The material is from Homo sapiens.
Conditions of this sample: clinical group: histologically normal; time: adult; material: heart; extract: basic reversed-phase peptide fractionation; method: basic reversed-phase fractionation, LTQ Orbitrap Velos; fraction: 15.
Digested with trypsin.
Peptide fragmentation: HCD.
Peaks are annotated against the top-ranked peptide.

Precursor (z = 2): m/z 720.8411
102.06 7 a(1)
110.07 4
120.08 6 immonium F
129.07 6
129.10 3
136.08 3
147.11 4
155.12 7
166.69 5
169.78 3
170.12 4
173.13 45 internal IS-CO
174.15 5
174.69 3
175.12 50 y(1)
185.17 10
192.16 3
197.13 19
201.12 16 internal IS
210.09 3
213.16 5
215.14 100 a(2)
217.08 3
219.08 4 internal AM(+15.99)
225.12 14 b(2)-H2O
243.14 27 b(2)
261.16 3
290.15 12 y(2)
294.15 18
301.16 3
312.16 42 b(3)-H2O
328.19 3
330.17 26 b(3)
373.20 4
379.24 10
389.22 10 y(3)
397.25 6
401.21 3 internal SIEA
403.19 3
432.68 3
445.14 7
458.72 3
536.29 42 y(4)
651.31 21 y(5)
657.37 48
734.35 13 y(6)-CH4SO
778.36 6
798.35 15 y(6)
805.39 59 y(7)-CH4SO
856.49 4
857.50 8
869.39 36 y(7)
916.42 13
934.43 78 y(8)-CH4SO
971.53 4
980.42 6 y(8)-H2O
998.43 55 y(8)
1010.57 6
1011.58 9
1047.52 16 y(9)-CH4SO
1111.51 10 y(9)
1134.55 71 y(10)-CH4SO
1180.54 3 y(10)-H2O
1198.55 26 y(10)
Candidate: EISIEAM(+15.99)DFVDR - 99%
Chemical formula: C61H97N15O23S
Monoisotopic mass: 1439.6602 Da
Bond coverage: 10 of 11
Protein match: Titin (TTN, Q8WZ42)
Protein's organism: Homo sapiens
Neutral mass: 1439.668 Da
Stretches of unproven order: E1-I2